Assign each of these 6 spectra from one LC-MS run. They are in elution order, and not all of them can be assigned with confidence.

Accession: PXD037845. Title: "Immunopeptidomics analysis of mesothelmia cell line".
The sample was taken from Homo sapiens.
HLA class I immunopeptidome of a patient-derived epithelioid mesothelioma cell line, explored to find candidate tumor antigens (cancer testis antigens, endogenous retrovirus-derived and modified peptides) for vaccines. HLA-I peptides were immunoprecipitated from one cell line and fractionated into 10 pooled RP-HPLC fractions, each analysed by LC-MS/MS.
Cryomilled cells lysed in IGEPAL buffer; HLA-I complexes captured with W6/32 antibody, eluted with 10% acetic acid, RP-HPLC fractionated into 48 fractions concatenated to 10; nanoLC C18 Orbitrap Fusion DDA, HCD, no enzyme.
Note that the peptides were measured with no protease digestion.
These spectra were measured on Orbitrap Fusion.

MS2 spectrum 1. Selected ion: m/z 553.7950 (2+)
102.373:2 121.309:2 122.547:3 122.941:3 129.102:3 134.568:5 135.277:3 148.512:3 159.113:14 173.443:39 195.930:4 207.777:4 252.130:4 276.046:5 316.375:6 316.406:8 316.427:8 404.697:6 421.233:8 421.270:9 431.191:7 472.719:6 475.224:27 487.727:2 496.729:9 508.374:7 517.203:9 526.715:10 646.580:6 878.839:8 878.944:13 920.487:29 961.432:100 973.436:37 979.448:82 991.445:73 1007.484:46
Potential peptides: unidentified

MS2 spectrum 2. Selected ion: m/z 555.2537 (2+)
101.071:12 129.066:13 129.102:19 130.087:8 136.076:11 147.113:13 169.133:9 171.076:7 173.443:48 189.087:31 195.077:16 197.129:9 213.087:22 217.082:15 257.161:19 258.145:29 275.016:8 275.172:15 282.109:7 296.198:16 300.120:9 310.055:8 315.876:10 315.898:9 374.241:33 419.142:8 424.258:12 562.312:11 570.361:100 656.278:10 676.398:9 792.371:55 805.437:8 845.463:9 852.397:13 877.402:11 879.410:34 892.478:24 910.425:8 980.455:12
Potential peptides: none found

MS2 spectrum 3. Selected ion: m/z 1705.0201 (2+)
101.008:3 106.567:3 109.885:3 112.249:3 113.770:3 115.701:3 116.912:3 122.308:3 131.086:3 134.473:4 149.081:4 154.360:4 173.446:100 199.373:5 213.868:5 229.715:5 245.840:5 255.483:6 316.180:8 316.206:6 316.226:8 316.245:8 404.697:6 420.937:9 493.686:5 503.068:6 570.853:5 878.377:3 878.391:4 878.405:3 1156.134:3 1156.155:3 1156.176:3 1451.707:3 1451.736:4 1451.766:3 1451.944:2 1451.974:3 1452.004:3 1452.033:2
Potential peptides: unidentified

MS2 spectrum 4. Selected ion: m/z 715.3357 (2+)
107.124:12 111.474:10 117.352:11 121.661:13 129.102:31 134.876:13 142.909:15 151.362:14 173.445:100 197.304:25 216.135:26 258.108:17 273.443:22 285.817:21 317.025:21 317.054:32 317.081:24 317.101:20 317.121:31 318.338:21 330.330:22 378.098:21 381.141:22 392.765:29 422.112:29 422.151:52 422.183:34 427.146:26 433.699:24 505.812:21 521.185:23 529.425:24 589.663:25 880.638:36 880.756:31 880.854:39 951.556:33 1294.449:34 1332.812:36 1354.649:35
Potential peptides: no reliable match

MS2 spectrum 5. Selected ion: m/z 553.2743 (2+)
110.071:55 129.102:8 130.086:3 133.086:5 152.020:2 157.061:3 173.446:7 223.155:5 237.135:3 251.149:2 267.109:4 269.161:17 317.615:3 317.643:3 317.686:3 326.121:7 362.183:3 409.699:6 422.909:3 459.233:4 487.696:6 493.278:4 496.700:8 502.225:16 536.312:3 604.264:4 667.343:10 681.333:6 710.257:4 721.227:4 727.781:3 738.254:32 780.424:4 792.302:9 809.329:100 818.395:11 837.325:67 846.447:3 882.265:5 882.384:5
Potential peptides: unknown

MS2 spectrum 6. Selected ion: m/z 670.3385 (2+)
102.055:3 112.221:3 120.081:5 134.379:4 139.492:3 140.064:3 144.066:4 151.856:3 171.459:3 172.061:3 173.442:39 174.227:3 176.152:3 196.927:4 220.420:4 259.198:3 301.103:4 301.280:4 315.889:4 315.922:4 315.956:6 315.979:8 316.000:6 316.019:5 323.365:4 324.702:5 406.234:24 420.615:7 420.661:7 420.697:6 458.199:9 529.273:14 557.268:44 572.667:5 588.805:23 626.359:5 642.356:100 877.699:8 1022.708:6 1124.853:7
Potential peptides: no reliable match